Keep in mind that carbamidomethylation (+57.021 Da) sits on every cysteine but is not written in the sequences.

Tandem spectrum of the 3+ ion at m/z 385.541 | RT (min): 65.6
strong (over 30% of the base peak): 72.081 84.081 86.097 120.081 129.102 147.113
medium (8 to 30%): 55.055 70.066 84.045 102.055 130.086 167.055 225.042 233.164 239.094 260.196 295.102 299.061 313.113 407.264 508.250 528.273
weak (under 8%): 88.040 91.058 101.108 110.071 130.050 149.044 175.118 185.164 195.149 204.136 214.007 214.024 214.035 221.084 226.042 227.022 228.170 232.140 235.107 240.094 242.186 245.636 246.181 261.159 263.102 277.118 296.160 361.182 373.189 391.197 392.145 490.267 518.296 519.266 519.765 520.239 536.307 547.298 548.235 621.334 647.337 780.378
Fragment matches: 147.113 is y1; 260.196 is y2; 407.264 is y3; 204.136 is y3(2+); 536.307 is y4; 780.378 is y6; 528.273 is y8(2+); 228.170 is b2; 490.267 is b4; 245.636 is b4(2+); 129.102 is y1-H2O; 130.086 is y1-NH3; 242.186 is y2-H2O; 518.296 is y4-H2O; 647.337 is y5-H2O; 519.266 is y8-H2O(2+); 519.765 is y8-NH3(2+); 233.164 is int. FL-CO; 235.107 is int. FD-CO; 261.159 is int. FL; 263.102 is int. FD; 277.118 is int. EF; 391.197 is int. KFD; 392.145 is int. FDE; 520.239 is int. KFDE; 72.081 is V immonium; 84.045 is E-H2O immonium; 84.081 is K-NH3 immonium; 86.097 is L/I immonium; 88.040 is D immonium; 101.108 is K immonium; 102.055 is E immonium; 120.081 is F immonium
Proposed sequence: VKFDEEFLK
Assignment confidence: 99%
Alternatives: none found
Modified residues: none; Chemical formula: C55H83N11O16; Calculated monoisotopic mass: 1153.6019 Da; Cleavages seen: 8 of 8; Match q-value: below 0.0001; Protein's organism: Cryptococcus neoformans; Precursor neutral mass: 1153.601 Da; Order taken from the database: none

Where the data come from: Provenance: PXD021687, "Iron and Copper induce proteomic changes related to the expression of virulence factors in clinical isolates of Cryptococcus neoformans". The sample was sourced from Cryptococcus neoformans VNI. Experimental condition: strain: clinical isolate 2807 (VNI); material: cytoplasmic protein extract of yeast cells; medium: minimal medium. The proteins had been digested by trypsin. Data were collected on Q Exactive HF.